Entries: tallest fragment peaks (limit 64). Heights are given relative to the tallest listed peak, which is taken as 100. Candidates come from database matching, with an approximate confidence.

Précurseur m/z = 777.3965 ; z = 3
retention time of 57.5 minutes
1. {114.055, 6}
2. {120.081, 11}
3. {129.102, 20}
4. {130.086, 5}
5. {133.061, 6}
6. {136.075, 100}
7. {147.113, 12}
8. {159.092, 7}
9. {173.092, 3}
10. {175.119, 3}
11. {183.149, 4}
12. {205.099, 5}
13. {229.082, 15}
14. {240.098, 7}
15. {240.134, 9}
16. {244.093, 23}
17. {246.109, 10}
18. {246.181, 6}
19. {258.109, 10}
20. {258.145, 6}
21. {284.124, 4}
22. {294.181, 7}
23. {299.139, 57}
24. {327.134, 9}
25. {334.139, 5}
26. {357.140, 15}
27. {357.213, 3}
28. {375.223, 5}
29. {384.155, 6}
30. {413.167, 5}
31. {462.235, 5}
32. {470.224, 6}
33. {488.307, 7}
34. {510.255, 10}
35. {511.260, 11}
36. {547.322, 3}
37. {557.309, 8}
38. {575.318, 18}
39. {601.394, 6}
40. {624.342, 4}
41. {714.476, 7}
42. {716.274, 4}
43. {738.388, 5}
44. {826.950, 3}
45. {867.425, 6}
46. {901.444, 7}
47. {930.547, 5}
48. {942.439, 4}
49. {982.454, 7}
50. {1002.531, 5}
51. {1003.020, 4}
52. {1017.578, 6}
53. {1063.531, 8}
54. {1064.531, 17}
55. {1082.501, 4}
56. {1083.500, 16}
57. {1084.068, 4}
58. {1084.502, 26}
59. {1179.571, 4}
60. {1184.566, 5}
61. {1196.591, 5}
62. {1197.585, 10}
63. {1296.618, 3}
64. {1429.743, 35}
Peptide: YYGFEKLPGEESTDILLEVK
Probability correct: 99%
Calculated monoisotopic mass: 2329.1729 Da | Precursor error: -2.3 ppm | Intensity explained: 54% | Backbone bonds with an ion: 13 of 19
Peak annotations: 136.08: immonium Y | 299.14: a2 | 1429.74: y13 | 129.10: y1-H2O | 147.11: y1 | 120.08: immonium F | 327.13: b2 | 240.13: int(EK-H2O) | 488.31: y4 | 714.48: y6 | 901.44: b7 | 384.16: b3 | 246.18: y2 | 601.39: y5 | 1017.58: y9 | 258.15: int(EK) | 930.55: y8 | 334.14: int(GFE) | 1002.53: y18^2 | 130.09: y1-NH3 | 375.22: y3 | 413.17: int(PGEE) | 462.24: int(GFEK) | 1184.57: b10 | 205.10: int(GF) | 284.12: int(PGE) | 1084.07: y19^2 | 357.21: y3-H2O

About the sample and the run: Sample conditions: organism: Brassica napus; material: rapeseed protein isolate; extract: alkaline extraction, acid precipitation, soluble at pH 7.2, ultrafiltration 3 kDa. Enzyme: trypsin. Recorded with HCD fragmentation (instrument: Orbitrap Exploris 480).